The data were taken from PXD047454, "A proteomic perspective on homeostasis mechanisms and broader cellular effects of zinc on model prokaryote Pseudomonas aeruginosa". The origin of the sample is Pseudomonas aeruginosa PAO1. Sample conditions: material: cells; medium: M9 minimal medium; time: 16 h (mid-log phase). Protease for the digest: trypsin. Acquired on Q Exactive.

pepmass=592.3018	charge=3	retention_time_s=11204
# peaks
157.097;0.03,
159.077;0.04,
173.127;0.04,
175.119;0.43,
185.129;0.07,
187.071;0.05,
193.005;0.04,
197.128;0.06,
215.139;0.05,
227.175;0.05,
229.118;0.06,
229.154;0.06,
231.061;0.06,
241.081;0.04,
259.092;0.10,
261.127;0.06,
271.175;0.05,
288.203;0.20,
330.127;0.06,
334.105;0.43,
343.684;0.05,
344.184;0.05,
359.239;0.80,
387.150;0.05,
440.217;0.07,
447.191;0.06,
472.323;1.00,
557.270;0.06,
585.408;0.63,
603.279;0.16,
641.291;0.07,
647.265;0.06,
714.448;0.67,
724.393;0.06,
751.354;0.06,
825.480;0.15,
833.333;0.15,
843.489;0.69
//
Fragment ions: 175.12 (y1); 288.20 (y2); 359.24 (y3); 472.32 (y4); 585.41 (y5); 714.45 (y6); 843.49 (y7); 187.07 (b2); 334.11 (b3); 447.19 (b4); 603.28 (b6); 833.33 (b8); 271.18 (y2-NH3); 825.48 (y7-H2O); 440.22 (b5-CH4SO); 159.08 (a2); 157.10 (internal-GV); 185.13 (internal-LA); 227.18 (internal-IL); 229.12 (internal-VE); 231.06 (internal-DD); 241.08 (internal-EE-H2O); 259.09 (internal-EE); 261.13 (internal-M[+15.9949]L); 330.13 (internal-VDD); 387.15 (internal-GVDD)
Interpretation: GEM[+15.9949]LGVDDVEEILAIR, confident
Elemental formula: C75H127N19O28S; Matched intensity: 90%; Bond coverage: 12 of 15; From protein: Septum site-determining protein MinD (minD, Q9HYZ6); Residues: 190-205; Species: Pseudomonas aeruginosa